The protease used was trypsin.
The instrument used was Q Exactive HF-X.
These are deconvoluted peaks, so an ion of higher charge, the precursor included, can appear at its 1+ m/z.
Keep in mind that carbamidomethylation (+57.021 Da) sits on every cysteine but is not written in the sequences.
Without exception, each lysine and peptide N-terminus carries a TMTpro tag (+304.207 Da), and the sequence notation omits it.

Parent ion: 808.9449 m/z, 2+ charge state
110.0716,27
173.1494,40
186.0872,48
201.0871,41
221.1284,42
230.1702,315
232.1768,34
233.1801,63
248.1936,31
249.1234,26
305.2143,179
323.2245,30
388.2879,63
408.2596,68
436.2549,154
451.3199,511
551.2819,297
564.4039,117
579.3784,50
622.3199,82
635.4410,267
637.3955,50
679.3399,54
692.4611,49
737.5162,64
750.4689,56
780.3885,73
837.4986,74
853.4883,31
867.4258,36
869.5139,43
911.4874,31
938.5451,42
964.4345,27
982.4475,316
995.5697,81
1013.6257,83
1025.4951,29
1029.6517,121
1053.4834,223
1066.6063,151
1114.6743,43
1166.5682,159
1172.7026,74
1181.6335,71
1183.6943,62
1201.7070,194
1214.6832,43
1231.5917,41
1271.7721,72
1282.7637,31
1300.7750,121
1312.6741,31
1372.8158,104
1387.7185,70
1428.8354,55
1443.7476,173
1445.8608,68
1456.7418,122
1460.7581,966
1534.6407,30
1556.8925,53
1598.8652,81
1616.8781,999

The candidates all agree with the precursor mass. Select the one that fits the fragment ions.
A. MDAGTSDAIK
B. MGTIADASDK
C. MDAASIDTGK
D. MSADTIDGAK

Final answer: A, MDAGTSDAIK. Count the b and y ions that match: 18 for A, 4 for B, 10 for C and 5 for D.

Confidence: confident, 99%
Fragment assignments: 1616.8781 -> parent | 451.3199 -> y1 | 982.4475 -> b7 | 551.2819 -> b2 | 635.4410 -> y3 | 1053.4834 -> b8 | 305.2143 -> intact tag | 1166.5682 -> b9 | 436.2549 -> b1 | 1066.6063 -> y8 | 564.4039 -> y2 | 622.3199 -> b3 | 995.5697 -> y7 | 837.4986 -> y5 | 780.3885 -> b5 | 1181.6335 -> y9 | 408.2596 -> a1 | 750.4689 -> y4 | 679.3399 -> b4 | 938.5451 -> y6 | 867.4258 -> b6 | 1025.4951 -> a8 | 964.4345 -> b7-H2O